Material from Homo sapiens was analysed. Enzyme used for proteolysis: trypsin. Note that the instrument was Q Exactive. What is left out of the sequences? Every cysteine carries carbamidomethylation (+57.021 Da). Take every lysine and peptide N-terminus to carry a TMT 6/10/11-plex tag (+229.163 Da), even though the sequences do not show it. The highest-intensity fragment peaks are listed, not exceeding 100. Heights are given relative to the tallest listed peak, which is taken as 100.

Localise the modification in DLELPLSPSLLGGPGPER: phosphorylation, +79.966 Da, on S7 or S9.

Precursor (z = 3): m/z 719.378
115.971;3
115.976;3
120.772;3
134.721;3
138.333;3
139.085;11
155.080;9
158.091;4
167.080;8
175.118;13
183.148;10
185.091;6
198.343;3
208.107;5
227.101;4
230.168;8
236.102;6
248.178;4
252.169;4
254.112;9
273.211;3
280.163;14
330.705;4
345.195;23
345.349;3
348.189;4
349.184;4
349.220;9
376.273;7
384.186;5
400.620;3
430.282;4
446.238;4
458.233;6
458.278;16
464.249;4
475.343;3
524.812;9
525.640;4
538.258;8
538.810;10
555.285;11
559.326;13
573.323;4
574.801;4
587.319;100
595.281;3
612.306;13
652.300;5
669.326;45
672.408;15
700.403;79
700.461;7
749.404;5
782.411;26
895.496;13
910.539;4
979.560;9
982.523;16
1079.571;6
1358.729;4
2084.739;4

With the modification at S7, the peptide reads DLELPLS(+79.97)PSLLGGPGPER. Take y(10) at 982.523 and y(11) at 1079.571: this evidence fits S7 and not S9.

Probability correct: 99%
Matched peaks:
ion	m/z
b(3)	587.319
b(4)	700.403
y(7)	669.326
y(8)	782.411
b(1)	345.195
y(10)	982.523
b(2)	458.278
a(4)	672.408
a(3)	559.326
y(1)	175.118
y(9)	895.496
y(6)	612.306
y(5)	555.285
int GP	155.080
b(7)-H3PO4	979.560
cleaved tag	230.168
y(5)-NH3	538.258
int PS-H2O	167.080
int PS	185.091
y(11)	1079.571
y(4)	458.233
y(7)-NH3	652.300
y(3)-NH3	384.186
int PE	227.101
y(14)-H3PO4	1358.729
a(2)	430.282
b(6)	910.539
y(12)-H3PO4 2+	574.801
y(1)-NH3	158.091
y(6)-NH3	595.281